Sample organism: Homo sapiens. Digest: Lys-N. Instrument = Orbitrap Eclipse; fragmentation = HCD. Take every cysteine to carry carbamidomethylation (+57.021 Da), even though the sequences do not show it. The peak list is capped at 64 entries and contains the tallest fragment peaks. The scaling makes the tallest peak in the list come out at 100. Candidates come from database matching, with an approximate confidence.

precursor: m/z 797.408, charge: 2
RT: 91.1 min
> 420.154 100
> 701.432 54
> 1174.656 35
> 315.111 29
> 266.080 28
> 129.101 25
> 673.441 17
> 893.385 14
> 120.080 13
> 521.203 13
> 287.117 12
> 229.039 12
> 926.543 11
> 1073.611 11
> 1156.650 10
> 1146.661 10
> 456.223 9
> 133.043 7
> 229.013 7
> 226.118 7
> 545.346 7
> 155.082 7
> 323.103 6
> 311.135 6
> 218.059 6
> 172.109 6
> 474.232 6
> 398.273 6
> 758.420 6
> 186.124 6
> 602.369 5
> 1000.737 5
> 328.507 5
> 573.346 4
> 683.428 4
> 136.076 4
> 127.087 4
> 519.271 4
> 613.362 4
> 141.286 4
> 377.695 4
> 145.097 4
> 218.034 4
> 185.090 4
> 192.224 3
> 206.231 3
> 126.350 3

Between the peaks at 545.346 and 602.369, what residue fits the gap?
gap=57.023; residue=glycine (G); residue mass=57.021

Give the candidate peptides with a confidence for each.
  KGVLFGVPGAFTPGCS - 0.99

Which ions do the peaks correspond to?
120.080 is imm. F; 127.087 is PG-CO internal; 133.043 is imm. C(cam); 155.082 is PG internal; 186.124 is b2; 218.059 is GC internal; 226.118 is PGA internal; 266.080 is y2; 315.111 is PGC internal; 323.103 is y3; 398.273 is b4; 420.154 is y4; 474.232 is PGAFT internal; 521.203 is y5; 545.346 is b5; 602.369 is b6; 673.441 is a7; 683.428 is b7-H2O; 701.432 is b7; 893.385 is y9; 926.543 is b10; 1073.611 is b11; 1146.661 is a12; 1156.650 is b12-H2O; 1174.656 is b12

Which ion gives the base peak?
What appears at m/z 420.154 is y4, namely the last 4 residues (PGCS), charge 1+.

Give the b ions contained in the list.
b2, b4, b5, b6, b7, b10, b11 and b12.

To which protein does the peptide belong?
Peroxiredoxin-5, mitochondrial (PRDX5, P30044), residues 86 to 101.